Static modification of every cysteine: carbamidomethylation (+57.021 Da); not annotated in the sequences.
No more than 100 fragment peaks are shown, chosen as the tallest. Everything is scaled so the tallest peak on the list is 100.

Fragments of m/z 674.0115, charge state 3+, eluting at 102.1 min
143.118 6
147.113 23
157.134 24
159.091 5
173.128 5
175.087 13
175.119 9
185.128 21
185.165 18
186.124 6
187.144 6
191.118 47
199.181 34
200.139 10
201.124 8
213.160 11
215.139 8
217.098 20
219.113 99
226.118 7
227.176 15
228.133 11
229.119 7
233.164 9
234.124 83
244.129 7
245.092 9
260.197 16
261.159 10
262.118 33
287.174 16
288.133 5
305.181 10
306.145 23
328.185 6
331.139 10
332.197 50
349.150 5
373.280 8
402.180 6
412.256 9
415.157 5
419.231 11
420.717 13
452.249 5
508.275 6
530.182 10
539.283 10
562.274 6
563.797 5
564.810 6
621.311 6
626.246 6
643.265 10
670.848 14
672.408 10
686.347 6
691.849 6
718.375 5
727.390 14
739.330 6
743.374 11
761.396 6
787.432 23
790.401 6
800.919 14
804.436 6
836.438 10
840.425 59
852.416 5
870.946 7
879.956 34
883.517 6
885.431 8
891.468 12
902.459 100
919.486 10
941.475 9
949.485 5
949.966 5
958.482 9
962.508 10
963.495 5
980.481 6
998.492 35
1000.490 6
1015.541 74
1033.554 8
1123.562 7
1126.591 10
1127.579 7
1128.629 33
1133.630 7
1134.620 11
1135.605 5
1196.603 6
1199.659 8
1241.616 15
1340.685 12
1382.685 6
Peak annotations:
147.113 y1
234.124 a2
245.092 b2-NH3
262.118 b2
287.174 y3-H2O
288.133 internal FSA-H2O
305.181 y3
306.145 internal FSA
328.185 internal IVD
331.139 b3-H2O
332.197 internal AFI
349.150 b3
402.180 b4-H2O
419.231 internal SAFI
420.717 y8^2+
452.249 y4
539.283 y5
563.797 y11^2+
621.311 y12^2+
670.848 y13^2+
686.347 y6
718.375 y14-H2O^2+
727.390 y14^2+
743.374 y7
761.396 b7-H2O
800.919 y15^2+
836.438 y16^2+
840.425 y8
870.946 y17-H2O^2+
879.956 y17^2+
941.475 y9
980.481 y10-H2O
998.492 y10
1126.591 y11
1241.616 y12
1340.685 y13
ID: NFSAFIVDKGTPGFSFGTK
Reliability: 0.99
Other contenders: none
Calculated mass: 2019.0102 Da; Error: +1.2 ppm; Share of listed intensity explained: 40%; Backbone bonds with an ion: 16 of 18; Precursor neutral mass: 2019.013 Da

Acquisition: Peptides were produced with trypsin as the protease.